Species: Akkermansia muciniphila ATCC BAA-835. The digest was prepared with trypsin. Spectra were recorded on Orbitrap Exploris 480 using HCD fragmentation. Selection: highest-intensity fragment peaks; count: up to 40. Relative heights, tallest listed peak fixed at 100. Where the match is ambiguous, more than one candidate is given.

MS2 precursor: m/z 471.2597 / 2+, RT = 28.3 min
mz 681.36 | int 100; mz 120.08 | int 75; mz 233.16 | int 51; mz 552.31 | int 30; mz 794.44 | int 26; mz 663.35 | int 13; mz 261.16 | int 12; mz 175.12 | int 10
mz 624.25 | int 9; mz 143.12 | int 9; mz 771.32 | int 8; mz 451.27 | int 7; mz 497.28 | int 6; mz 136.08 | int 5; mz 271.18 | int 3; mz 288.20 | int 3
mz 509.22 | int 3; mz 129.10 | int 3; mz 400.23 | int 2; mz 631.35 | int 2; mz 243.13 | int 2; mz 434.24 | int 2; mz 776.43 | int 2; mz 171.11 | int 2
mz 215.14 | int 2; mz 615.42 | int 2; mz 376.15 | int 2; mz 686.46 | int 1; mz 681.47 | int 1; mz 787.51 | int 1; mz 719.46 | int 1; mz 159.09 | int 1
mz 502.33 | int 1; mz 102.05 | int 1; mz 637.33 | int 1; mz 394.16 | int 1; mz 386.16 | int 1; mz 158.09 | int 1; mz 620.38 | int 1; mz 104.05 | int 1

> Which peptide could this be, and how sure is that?
FLETYLR [secure]

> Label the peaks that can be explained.
* 102.05 = E immonium
* 120.08 = F immonium
* 136.08 = Y immonium
* 158.09 = y1-NH3
* 175.12 = y1
* 215.14 = int. LE-CO
* 233.16 = a2
* 243.13 = int. LE
* 261.16 = b2
* 271.18 = y2-NH3
* 288.20 = y2
* 376.15 = int. ETY-H2O
* 394.16 = int. ETY
* 434.24 = y3-NH3
* 451.27 = y3
* 552.31 = y4
* 663.35 = y5-H2O
* 681.36 = y5
* 776.43 = y6-H2O
* 794.44 = y6